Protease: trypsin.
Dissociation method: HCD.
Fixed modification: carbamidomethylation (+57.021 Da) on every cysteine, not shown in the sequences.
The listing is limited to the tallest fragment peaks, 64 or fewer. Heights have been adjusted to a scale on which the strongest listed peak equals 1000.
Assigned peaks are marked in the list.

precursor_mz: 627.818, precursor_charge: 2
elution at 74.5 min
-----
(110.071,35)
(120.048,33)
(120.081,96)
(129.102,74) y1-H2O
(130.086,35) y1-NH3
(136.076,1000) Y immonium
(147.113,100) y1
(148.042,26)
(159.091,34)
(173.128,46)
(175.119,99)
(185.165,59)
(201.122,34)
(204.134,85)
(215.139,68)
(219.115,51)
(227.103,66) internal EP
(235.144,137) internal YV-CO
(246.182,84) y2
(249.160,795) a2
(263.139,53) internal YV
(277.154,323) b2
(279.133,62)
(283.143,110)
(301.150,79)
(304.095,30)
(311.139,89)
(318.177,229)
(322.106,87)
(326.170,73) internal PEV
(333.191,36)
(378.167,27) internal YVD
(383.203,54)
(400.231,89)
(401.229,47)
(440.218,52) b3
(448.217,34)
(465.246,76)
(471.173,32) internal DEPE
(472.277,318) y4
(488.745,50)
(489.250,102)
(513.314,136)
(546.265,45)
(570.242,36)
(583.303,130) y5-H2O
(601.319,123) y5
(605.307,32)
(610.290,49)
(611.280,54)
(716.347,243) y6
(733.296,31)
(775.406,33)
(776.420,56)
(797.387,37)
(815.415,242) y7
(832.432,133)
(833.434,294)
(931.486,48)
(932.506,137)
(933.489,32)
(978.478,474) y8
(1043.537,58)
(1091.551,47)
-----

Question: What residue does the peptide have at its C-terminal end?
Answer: The residue is lysine (K).

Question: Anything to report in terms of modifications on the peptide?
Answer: None.

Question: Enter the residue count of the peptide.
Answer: The peptide is 10 residues long.

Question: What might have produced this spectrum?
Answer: {"YLYVDEPEVK": "99%"}

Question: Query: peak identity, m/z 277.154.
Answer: The peak at m/z 277.154 is assigned to b2, which represents the first 2 residues (YL), charge 1+.

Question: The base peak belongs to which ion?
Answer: The peak at m/z 136.076 is the ion Y immonium, which here means the immonium ion of tyrosine.

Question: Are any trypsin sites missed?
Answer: Zero.

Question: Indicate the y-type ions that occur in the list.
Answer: y1, y2, y4, y5, y6, y7 and y8.